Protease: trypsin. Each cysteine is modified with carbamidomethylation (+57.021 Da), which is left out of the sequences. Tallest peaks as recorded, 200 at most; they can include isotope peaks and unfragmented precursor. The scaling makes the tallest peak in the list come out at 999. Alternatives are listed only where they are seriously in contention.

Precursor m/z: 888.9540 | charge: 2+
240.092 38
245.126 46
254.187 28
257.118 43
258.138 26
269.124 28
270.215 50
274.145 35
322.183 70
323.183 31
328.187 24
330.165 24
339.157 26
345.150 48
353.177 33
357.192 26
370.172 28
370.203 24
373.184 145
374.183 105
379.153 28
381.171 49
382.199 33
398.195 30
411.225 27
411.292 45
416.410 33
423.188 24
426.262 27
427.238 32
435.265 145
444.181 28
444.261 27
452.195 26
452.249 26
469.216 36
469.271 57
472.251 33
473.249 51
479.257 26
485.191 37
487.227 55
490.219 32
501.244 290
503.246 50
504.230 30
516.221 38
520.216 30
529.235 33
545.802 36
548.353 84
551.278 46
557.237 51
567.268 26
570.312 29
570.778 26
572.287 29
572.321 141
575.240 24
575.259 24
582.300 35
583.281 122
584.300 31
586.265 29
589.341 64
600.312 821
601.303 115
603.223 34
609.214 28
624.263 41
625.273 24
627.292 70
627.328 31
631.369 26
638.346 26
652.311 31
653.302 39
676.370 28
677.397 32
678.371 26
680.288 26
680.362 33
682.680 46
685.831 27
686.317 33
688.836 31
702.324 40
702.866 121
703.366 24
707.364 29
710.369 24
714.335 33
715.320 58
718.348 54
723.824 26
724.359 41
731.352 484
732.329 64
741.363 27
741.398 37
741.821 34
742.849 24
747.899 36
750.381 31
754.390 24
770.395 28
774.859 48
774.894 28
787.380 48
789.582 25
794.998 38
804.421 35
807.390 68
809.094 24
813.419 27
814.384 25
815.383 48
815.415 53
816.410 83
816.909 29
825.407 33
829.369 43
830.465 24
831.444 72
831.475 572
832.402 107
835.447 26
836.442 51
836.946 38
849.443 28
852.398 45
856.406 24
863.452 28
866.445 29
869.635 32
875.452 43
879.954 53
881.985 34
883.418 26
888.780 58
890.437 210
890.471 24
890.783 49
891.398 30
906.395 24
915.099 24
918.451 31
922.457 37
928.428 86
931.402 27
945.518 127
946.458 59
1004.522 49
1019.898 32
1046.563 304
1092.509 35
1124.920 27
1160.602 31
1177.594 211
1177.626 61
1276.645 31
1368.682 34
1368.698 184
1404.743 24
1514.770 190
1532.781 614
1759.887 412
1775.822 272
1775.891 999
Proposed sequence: MLQQVMTNPGEIIFR (99%)
PTMs: none
Error: -7.2 ppm
Explained intensity: 44%
Bonds covered: 11 of 14
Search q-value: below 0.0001
Precursor neutral mass: 1775.893 Da
Interpreted peaks: 245.126 (b2) | 269.124 (NPG internal) | 322.183 (y2) | 323.183 (y2 13C) | 370.172 (TNPG internal) | 373.184 (b3) | 435.265 (y3) | 469.271 (LQQV internal) | 473.249 (a4) | 501.244 (b4) | 548.353 (y4) | 572.321 (a5) | 582.300 (b5-18) | 583.281 (b5-17) | 600.312 (b5) | 677.397 (y5) | 702.866 (y12^2+) | 703.366 (y12^2+ 13C) | 714.335 (b6-17) | 731.352 (b6) | 814.384 (b7-18) | 815.383 (b7-17) | 831.475 (y7) | 832.402 (b7) | 879.954 (prec-18^2+) | 918.451 (a8) | 928.428 (b8-18) | 945.518 (y8) | 946.458 (b8) | 1046.563 (y9) | 1177.594 (y10) | 1276.645 (y11) | 1404.743 (y12) | 1514.770 (y13-18) | 1532.781 (y13)